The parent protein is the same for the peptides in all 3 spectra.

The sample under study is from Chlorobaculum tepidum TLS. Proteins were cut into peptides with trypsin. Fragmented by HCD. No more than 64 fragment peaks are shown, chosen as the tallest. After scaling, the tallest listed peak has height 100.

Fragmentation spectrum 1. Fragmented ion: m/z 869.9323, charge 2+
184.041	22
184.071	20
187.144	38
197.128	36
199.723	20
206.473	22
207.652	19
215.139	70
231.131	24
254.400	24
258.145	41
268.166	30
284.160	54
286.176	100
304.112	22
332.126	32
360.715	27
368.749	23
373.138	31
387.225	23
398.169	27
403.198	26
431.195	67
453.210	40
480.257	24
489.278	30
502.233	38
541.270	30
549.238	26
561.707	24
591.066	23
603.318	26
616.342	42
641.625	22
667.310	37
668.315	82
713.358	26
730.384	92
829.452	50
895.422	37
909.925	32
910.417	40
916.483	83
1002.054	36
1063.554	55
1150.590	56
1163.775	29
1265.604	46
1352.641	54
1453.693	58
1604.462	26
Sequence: TALTSDSFSVNNNLQK
Estimated confidence: very likely
Close rivals: none in contention
Matched peaks: 187.144 [int(LT-CO)]; 197.128 [int(LT-H2O)]; 215.139 [int(LT)]; 258.145 [y2-NH3]; 268.166 [b3-H2O]; 286.176 [b3]; 304.112 [int(TSD)]; 387.225 [b4]; 616.342 [y5]; 668.315 [y12-NH3++]; 713.358 [y6-NH3]; 730.384 [y6]; 829.452 [y7]; 910.417 [b9]; 916.483 [y8]; 1063.554 [y9]; 1150.590 [y10]; 1265.604 [y11]; 1352.641 [y12]; 1453.693 [y13]

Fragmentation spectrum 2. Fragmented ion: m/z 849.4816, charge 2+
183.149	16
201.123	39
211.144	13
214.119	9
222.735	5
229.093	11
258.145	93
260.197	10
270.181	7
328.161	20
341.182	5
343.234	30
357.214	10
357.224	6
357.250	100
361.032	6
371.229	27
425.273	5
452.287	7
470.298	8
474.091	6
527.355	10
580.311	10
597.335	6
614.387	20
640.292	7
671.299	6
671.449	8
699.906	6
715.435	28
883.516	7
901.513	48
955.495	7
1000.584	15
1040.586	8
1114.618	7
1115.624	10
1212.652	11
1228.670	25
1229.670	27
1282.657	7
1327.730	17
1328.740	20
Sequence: SLGLVNNVWTSGLPLK
Estimated confidence: near certain
Close rivals: none in contention
Matched peaks: 183.149 [int(LP-CO)]; 201.123 [b2]; 211.144 [int(LP)]; 214.119 [int(VN)]; 229.093 [int(NN)]; 258.145 [b3]; 260.197 [y2]; 270.181 [int(GLV)]; 328.161 [int(VNN)]; 343.234 [a4]; 357.250 [y3]; 371.229 [b4]; 452.287 [b5-H2O]; 470.298 [b5]; 527.355 [y5]; 614.387 [y6]; 715.435 [y7]; 901.513 [y8]; 1000.584 [y9]; 1114.618 [y10]; 1228.670 [y11]; 1229.670 [y11 M+1]; 1327.730 [y12]; 1328.740 [y12 M+1]

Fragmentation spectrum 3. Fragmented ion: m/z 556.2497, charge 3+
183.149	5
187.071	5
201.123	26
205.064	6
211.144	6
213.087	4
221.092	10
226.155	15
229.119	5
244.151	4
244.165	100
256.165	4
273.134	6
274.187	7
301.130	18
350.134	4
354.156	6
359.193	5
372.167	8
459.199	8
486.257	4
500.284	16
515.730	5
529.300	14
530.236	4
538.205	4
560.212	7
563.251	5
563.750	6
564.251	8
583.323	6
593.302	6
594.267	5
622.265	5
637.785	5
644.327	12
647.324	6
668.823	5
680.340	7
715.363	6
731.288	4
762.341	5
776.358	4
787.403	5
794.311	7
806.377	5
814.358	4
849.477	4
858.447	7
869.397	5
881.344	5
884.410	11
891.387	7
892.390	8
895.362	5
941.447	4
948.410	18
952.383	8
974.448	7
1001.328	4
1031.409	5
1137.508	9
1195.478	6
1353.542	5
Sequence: ASAYHYSGDADGLDPK
Estimated confidence: near certain
Close rivals: none in contention
Matched peaks: 226.155 [y2-H2O]; 244.165 [y2]; 359.193 [y3]; 372.167 [int(AYH)]; 459.199 [int(SAYH)]; 529.300 [y5]; 530.236 [b5]; 637.785 [y12++]; 644.327 [y6]; 715.363 [y7]; 869.397 [y9-H2O]; 952.383 [b9]; 974.448 [y10]; 1137.508 [y11]; 1195.478 [b12]

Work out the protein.
MoaA/nifB/pqqE family protein (CT1749, Q8KBN6).

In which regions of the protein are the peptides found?
SLGLVNNVWTSGLPLK (107-122), ASAYHYSGDADGLDPK (336-351), TALTSDSFSVNNNLQK (357-372).

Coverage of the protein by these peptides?
Covered: 48 of 382 residues = 13%.